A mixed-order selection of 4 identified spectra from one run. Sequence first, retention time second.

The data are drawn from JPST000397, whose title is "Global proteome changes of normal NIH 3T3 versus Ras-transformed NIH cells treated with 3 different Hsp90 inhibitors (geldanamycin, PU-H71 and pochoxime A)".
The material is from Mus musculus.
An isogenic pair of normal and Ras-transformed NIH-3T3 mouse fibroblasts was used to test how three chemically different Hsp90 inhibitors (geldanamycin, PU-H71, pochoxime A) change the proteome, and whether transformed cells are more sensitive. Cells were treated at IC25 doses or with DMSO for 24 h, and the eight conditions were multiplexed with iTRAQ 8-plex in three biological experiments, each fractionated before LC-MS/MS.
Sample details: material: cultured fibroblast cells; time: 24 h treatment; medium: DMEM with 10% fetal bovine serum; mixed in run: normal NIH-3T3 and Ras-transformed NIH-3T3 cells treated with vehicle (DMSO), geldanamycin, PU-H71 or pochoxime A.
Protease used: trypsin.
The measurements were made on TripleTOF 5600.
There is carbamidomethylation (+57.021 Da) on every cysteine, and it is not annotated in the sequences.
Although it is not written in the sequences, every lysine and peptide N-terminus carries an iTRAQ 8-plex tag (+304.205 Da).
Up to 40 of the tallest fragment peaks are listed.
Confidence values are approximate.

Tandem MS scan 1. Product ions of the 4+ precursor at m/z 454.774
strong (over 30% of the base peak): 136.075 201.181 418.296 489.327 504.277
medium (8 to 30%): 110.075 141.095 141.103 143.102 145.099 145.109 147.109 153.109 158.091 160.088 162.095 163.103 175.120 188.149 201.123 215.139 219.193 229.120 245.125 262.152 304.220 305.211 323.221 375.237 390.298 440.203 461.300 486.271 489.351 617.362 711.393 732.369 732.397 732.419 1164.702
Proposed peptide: LAYKDLEISR
Certainty: 99%
Alternative assignments: none
Annotated peaks: 136.08 imm(Y); 158.09 y1-NH3; 175.12 y1; 201.12 internal IS; 229.12 internal DL; 245.13 y2-NH3; 262.15 y2; 305.21 intact tag; 375.24 y3; 390.30 a1; 418.30 b1; 486.27 y4-H2O; 489.33 b2; 504.28 y4; 617.36 y5; 732.40 y6; 1164.70 y7
RT: 24.8 min

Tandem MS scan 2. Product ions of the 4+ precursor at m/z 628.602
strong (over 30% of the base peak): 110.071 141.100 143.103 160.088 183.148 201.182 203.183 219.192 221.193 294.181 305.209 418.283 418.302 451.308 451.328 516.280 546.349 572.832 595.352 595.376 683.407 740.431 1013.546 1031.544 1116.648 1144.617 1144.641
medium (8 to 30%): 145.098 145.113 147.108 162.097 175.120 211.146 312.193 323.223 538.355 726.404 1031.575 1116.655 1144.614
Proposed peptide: IQHGFSGIPITATGTMGSK
Certainty: 99%
Alternative assignments: none
Annotated peaks: 110.07 imm(H); 294.18 internal PIT-H2O; 305.21 intact tag; 312.19 internal PIT; 418.30 b1; 451.31 y1; 516.28 b7^2; 538.36 y2; 546.35 b2; 572.83 b8^2; 595.38 y3; 683.41 b3; 726.40 y4; 740.43 b4; 1013.55 b7-H2O; 1031.54 b7; 1116.65 a8; 1144.64 b8
RT: 28.1 min

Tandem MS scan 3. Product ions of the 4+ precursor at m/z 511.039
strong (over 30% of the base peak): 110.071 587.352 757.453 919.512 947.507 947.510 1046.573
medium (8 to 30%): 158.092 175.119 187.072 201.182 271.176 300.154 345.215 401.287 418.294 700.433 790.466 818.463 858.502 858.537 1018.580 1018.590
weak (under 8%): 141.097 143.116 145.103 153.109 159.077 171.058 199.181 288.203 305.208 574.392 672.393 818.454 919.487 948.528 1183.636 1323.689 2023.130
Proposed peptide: LRDEEVHTGLGELLR
Certainty: 99%
Alternative assignments: none
Annotated peaks: 110.07 imm(H); 158.09 y1-NH3; 159.08 internal TG; 175.12 y1; 187.07 internal GE; 271.18 y2-NH3; 288.20 y2; 300.15 internal LGE; 345.22 b3^2; 401.29 y3; 418.29 b1; 574.39 b2; 587.35 y5; 672.39 b3-NH3; 700.43 y6; 757.45 y7; 790.47 a4; 818.46 b4; 858.50 y8; 919.51 a5; 947.51 b5; 1018.58 a6; 1046.57 b6; 1183.64 b7; 1323.69 b9-H2O
RT: 29.1 min

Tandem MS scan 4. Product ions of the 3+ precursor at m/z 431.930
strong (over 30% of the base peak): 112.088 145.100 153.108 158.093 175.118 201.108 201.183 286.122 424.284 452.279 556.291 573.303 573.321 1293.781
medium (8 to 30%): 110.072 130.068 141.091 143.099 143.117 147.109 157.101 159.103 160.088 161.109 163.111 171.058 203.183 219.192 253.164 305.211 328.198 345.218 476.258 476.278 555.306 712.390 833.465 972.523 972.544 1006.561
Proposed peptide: FIRPMGLR
Certainty: 99%
Alternative assignments: none
Annotated peaks: 112.09 imm(R-NH3); 158.09 y1-NH3; 175.12 y1; 286.12 internal PMG; 305.21 intact tag; 328.20 y3-NH3; 345.22 y3; 424.28 a1; 452.28 b1; 476.26 y4; 556.29 y5-NH3; 573.32 y5; 712.39 y6-NH3
RT: 24.2 min